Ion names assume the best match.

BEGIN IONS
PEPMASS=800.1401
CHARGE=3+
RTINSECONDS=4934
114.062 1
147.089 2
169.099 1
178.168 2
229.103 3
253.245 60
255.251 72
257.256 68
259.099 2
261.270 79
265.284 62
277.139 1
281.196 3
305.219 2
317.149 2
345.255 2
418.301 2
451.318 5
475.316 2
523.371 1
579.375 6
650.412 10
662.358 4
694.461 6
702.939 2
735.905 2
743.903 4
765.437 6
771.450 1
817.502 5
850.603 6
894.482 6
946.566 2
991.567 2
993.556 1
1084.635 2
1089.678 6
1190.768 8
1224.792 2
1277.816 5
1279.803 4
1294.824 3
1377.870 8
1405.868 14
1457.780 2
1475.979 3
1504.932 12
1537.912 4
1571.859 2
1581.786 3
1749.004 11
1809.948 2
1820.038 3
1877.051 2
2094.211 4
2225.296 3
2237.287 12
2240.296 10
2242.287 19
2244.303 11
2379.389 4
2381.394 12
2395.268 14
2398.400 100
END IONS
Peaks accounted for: y1 (451.318), y3 (579.375), y4 (650.412), y5 (765.437), y6 (894.482), y7 (993.556), b1 (418.301), b2 (850.603), b6 (1190.768), b7 (1277.816), b8 (1405.868), b9 (1504.932), b10++ (817.502), b11 (1749.004), b12 (1820.038), b13 (1877.051), a8 (1377.870), precursor (2398.400)
Possible peptides:
* (+304.21)-IK(+304.21)PAATSQVEDAGAK(+304.21) - fairly high
Modifications: a TMTpro tag on the N-terminus, a TMTpro tag on K2 and a TMTpro tag on K15
Calculated monoisotopic mass: 2397.4049 Da
Precursor error: -2.7 ppm
Share of listed intensity explained: 29%
Protein's organism: Cricetulus griseus
Observed mass: 2397.398 Da
Order taken from the database: P3-T6

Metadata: The biological material was derived from Cricetulus griseus. Conditions of this sample: run type: fraction series; strain: CHO-K1 GS; material: cells; extract: tryptic peptides, high pH reversed-phase fraction; fraction: fraction 3. Enzyme used for proteolysis: trypsin. Mass spectrometer: timsTOF Pro.